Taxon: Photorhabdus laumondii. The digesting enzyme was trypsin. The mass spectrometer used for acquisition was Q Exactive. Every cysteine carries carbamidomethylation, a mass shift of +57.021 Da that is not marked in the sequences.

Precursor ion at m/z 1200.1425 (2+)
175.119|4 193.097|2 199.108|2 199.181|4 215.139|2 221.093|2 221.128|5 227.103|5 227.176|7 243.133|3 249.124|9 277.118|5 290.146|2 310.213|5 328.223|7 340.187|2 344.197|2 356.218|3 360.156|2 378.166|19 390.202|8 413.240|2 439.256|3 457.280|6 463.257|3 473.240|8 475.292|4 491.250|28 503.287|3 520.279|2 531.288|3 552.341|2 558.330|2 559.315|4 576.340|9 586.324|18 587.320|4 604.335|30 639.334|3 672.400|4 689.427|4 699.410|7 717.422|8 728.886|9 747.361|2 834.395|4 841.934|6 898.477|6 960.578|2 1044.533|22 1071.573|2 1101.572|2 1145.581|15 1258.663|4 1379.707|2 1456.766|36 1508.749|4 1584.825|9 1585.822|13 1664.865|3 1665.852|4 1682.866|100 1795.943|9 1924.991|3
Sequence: LITFELPEPTITPLSSEQIDR - 0.99
Modifications: none; Theoretical neutral mass: 2398.2632 Da; Precursor mass error: +3.0 ppm; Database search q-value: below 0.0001; Source protein: PhzF family phenazine biosynthesis isomerase (GPY51_20220, A0A6L9JP26); Residues: 121-141; Organism: Photorhabdus laumondii; Observed mass: 2398.270 Da
Assignments: y1 at 175.119, y2 at 290.146, y4 at 531.288, y6 at 747.361, y7 at 834.395, y9 at 1044.533, y10 at 1145.581, y11 at 1258.663, y13 at 1456.766, y13++ at 728.886, y14 at 1585.822, y15 at 1682.866, y15++ at 841.934, y16 at 1795.943, y16++ at 898.477, y17 at 1924.991, b2 at 227.176, b3 at 328.223, b4 at 475.292, b5 at 604.335, b6 at 717.422, b3-H2O at 310.213, b4-H2O at 457.280, b5-H2O at 586.324, b6-H2O at 699.410, a2 at 199.181, a5 at 576.340, a6 at 689.427, int. PT at 199.108, int. IT at 215.139, int. TF-CO at 221.128, int. PE at 227.103, int. EL at 243.133, int. TF at 249.124, int. FE at 277.118, int. ELP at 340.187, int. TFE-H2O at 360.156, int. TFE at 378.166, int. FEL at 390.202, int. PTIT at 413.240, int. ITFE at 491.250, int. PEPTIT at 639.334, b5-H2O M+1 at 587.320